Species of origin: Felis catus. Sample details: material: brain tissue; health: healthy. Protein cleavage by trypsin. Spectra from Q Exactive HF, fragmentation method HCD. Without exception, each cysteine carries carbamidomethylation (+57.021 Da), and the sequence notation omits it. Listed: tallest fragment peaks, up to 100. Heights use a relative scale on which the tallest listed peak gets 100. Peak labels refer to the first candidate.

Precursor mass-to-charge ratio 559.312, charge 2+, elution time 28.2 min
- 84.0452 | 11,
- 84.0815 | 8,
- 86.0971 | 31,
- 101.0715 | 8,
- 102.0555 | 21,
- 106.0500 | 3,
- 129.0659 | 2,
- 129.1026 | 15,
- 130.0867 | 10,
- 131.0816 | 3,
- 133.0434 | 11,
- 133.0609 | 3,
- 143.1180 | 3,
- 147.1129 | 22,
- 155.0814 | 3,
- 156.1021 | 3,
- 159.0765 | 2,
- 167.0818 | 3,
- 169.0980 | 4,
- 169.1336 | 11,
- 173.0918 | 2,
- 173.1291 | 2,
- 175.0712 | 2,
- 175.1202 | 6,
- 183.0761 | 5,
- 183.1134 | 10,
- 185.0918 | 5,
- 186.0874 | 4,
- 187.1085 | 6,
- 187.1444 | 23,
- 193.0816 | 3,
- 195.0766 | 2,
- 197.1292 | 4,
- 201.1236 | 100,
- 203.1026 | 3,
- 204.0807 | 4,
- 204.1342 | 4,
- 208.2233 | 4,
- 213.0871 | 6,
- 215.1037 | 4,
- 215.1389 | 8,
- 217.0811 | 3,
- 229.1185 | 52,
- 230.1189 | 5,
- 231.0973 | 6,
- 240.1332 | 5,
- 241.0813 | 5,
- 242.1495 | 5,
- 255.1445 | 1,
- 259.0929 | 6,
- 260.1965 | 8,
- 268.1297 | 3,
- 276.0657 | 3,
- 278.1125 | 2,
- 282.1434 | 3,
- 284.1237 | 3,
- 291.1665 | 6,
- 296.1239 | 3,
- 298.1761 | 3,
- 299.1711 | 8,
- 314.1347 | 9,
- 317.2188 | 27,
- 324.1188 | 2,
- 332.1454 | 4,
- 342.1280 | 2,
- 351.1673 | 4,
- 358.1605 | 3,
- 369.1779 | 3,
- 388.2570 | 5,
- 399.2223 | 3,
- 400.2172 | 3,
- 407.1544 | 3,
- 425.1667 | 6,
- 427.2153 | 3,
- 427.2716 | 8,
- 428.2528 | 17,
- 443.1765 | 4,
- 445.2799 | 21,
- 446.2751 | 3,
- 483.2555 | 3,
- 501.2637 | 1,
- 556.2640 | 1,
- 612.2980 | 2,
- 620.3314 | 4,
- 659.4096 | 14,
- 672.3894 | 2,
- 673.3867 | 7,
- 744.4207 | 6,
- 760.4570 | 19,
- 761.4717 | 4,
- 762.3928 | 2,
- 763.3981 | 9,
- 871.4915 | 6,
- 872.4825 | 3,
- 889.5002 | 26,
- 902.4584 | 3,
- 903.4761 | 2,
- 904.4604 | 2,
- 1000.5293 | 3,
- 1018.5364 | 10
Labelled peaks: 147.1129 = y(1) | 260.1965 = y(2) | 317.2188 = y(3) | 445.2799 = y(4) | 659.4096 = y(6) | 760.4570 = y(7) | 889.5002 = y(8) | 1018.5364 = y(9) | 229.1185 = b(2) | 358.1605 = b(3) | 129.1026 = y(1)-H2O | 130.0867 = y(1)-NH3 | 428.2528 = y(4)-NH3 | 871.4915 = y(8)-H2O | 1000.5293 = y(9)-H2O | 501.2637 = y(9)-NH3++ | 201.1236 = a(2) | 185.0918 = internal-TT-H2O | 186.0874 = internal-QG | 187.1444 = internal-TI-CO | 197.1292 = internal-TI-H2O | 203.1026 = internal-TT | 213.0871 = internal-ET-H2O | 215.1389 = internal-TI | 231.0973 = internal-ET | 241.0813 = internal-EE-H2O | 242.1495 = internal-IQ | 259.0929 = internal-EE | 299.1711 = internal-IQG | 314.1347 = internal-ETT-H2O | 332.1454 = internal-ETT | 400.2172 = internal-TIQG | 84.0452 = E-H2O immonium | 84.0815 = K-NH3 immonium | 86.0971 = L/I immonium | 101.0715 = Q immonium | 102.0555 = E immonium
Top candidate: VEETTIQGLK (confidence 99%)
Formula: C48H84N12O18
Calculated mass: 1116.6027 Da
Protein: Very long-chain specific acyl-CoA dehydrogenase, mitochondrial (ACADVL, A0ABI7XNW4)
Taxon: Felis catus
Observed mass: 1116.609 Da
Order not fixed by the main ion series: T5-I6